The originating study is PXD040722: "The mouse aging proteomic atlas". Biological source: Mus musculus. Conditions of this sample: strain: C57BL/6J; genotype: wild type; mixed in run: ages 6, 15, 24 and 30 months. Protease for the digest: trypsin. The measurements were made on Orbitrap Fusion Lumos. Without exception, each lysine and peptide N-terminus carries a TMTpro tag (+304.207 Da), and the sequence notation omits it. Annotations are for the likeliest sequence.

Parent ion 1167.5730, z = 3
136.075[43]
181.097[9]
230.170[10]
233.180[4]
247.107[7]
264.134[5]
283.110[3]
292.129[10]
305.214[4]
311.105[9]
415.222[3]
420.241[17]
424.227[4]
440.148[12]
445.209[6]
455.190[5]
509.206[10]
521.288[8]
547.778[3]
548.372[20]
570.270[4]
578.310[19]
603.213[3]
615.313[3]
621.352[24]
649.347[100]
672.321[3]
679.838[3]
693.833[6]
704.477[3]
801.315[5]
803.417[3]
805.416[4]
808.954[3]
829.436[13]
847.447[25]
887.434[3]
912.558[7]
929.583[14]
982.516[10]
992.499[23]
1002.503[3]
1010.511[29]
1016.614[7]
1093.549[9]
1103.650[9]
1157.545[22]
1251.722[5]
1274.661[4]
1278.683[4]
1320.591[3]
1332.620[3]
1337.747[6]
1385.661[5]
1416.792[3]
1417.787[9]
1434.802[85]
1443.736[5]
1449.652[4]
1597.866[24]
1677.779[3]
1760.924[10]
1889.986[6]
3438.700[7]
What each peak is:
548.372: y(2)+ +PK
704.477: y(3)+ +R
929.583: y(5)+ +PQ
1016.614: y(6)+ +S
1103.650: y(7)+ +S
1337.747: y(9)+ +SF
1434.802: y(10)+ +P
1597.866: y(11)+ +Y
1760.924: y(12)+ +Y
420.241: b(1)+ +D
521.288: b(2)+ +T
578.310: b(3)+ +G
649.347: b(4)+ +A
847.447: b(6)+ +PT
1010.511: b(7)+ +Y
1157.545: b(8)+ +M[Oxidation]
1449.652: b(10)+ +YE
912.558: y(5)-NH3+
1416.792: y(10)-H2O+
1417.787: y(10)-NH3+
829.436: b(6)-H2O+
992.499: b(7)-H2O+
1093.549: b(8)-CH4SO+
1385.661: b(10)-CH4SO+
621.352: a(4)+
982.516: a(7)+
264.134: internal YQ-CO
283.110: internal YM[Oxidation]-CO
292.129: internal YQ
311.105: internal YM[Oxidation]
440.148: internal M[Oxidation]YE
455.190: internal YQY
509.206: internal PTYM[Oxidation]
603.213: internal YM[Oxidation]YE
801.315: internal PTYM[Oxidation]YE
136.075: imm. Y
305.214: tag ion
Peptide: DTGAPTYM[Oxidation]YEYQYYPSFSSPQRPK
Match probability: 99%
Close rivals: n/a
Formula: C148[13C]14H232N32[15N]4O48S
Theoretical neutral mass: 3499.6892 Da
Error: +2.3 ppm
Intensity explained: 83%
Cleavages seen: 17 of 23
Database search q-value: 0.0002
Taxon: Mus musculus
Precursor neutral mass: 3499.697 Da
Stretches of unproven order: P5-T6, Y9-E10, Y11-Q12, S16-F17, P20-Q21, P23-K24